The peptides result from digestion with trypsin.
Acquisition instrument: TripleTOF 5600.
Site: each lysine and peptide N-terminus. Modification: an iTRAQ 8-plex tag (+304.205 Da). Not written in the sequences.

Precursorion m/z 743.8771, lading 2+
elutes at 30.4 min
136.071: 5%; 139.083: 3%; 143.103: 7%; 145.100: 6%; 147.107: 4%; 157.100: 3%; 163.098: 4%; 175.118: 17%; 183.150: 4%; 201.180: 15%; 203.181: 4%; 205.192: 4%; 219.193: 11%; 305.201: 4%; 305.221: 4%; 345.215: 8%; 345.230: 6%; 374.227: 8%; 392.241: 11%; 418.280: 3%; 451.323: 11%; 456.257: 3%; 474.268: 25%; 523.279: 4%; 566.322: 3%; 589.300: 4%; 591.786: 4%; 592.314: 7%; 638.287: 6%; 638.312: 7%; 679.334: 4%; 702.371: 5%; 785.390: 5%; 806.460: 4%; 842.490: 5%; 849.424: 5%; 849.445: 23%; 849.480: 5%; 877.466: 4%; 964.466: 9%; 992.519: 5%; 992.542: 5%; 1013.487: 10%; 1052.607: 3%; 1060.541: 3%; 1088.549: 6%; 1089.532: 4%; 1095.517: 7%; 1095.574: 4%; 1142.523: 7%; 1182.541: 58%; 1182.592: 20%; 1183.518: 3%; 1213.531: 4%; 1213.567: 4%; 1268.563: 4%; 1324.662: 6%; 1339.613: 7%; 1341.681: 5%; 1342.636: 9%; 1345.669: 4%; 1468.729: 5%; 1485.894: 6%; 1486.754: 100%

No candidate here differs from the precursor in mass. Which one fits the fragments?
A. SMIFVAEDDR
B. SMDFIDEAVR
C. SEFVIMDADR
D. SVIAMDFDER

B
Matches (b and y ions) = 5 for A, 15 for B, 3 for C and 4 for D.

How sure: 99%
Assignments: {"p": 1486.75, "y4": 474.27, "y7": 849.45, "y1": 175.12, "b1": 392.24, "b6": 1013.49, "y8": 964.47, "b3": 638.31, "b7": 1142.52, "y9": 1095.52, "y3": 345.23, "y6": 702.37, "b4": 785.39, "y5": 589.30, "b8": 1213.57, "b2": 523.28, "y4-H2O": 456.26}